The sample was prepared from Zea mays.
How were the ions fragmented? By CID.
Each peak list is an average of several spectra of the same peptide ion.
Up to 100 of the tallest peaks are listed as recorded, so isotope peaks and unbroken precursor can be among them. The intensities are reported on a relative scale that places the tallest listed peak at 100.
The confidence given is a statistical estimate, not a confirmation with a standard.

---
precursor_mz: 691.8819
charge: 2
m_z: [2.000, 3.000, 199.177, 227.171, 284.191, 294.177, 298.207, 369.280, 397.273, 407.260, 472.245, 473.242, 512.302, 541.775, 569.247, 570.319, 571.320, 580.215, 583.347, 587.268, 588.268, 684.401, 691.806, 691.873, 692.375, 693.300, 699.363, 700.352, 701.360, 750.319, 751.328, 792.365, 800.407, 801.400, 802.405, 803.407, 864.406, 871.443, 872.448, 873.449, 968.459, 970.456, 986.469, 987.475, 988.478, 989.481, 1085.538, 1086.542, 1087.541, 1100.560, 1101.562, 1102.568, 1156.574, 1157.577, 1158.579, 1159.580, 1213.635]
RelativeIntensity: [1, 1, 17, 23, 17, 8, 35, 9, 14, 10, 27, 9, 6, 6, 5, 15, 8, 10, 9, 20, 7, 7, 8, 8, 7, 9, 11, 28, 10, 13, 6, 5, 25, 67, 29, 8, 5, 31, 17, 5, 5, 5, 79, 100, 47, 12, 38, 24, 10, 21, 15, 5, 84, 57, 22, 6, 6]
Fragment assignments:
294.18,y2
407.26,y3
570.32,y4
699.36,y5
800.41,y6
871.44,y7
986.47,y8
1085.54,y9
1156.57,y10
227.17,b2
298.21,b3
397.27,b4
512.30,b5
968.46,y8-H2O
199.18,a2
369.28,a4
691.87,prec^2
284.19,int. IAV
571.32,y4 13C
692.38,prec^2 13C
872.45,y7 13C
873.45,y7 13C2
1086.54,y9 13C
1087.54,y9 13C2
1157.58,y10 13C
1158.58,y10 13C2
1159.58,y10 13C3
ID: LIAVDATEYIFK (confidence 99%)
Theoretical neutral mass: 1381.7493 Da; Cleavages seen: 9 of 11